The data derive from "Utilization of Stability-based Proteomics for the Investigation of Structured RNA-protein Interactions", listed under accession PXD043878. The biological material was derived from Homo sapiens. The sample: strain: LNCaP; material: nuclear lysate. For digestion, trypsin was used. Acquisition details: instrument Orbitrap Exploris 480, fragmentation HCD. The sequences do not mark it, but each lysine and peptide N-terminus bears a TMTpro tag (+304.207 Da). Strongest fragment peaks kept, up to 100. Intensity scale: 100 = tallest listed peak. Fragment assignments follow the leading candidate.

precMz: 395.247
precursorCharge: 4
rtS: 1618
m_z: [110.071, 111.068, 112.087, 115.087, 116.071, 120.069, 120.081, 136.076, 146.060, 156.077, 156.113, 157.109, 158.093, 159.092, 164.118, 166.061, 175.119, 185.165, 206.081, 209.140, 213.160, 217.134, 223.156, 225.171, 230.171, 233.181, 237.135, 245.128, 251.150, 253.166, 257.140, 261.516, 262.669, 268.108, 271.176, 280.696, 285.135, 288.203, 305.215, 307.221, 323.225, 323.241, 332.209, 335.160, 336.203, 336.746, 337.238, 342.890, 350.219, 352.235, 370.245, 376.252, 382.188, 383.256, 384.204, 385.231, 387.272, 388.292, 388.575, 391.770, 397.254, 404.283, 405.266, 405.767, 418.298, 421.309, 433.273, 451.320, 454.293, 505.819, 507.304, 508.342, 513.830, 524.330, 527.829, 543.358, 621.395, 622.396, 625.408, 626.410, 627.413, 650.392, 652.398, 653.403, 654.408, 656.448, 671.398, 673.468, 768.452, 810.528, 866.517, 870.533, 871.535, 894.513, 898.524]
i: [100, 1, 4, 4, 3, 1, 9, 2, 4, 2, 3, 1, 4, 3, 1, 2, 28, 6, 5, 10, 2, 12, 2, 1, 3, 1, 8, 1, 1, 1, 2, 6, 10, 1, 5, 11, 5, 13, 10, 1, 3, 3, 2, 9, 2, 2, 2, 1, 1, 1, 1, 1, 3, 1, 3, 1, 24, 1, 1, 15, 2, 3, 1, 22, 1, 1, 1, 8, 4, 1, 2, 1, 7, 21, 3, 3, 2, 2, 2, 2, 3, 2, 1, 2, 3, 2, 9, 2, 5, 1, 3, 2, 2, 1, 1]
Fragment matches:
y1 175.119
y2 288.203
y3 387.272
y4 524.330
y4^2 262.669
y5 671.398
y5^2 336.203
y6 768.452
b1 404.283
b2^2 280.696
b3 673.468
b3^2 337.238
b4 810.528
b4^2 405.767
b5^2 454.293
b6^2 527.829
y1-H2O 157.109
y1-NH3 158.093
y2-NH3 271.176
y3-NH3 370.245
y4-NH3 507.304
b2-NH3 543.358
b3-NH3 656.448
b4-NH3^2 397.254
internal VI-CO 185.165
internal HV-CO 209.140
internal VI 213.160
internal PF-CO 217.134
internal LH-CO 223.156
internal HV 237.135
internal PF 245.128
internal LH 251.150
internal FH-CO 257.140
internal FH 285.135
internal HVI 350.219
internal HPF 382.188
internal FHV 384.204
immonium H 110.071
immonium R-NH3 112.087
immonium F 120.081
whole tag 305.215
Interpretation: VRLHPFHVIR
P(correct): 0.99
Measured neutral mass: 1576.959 Da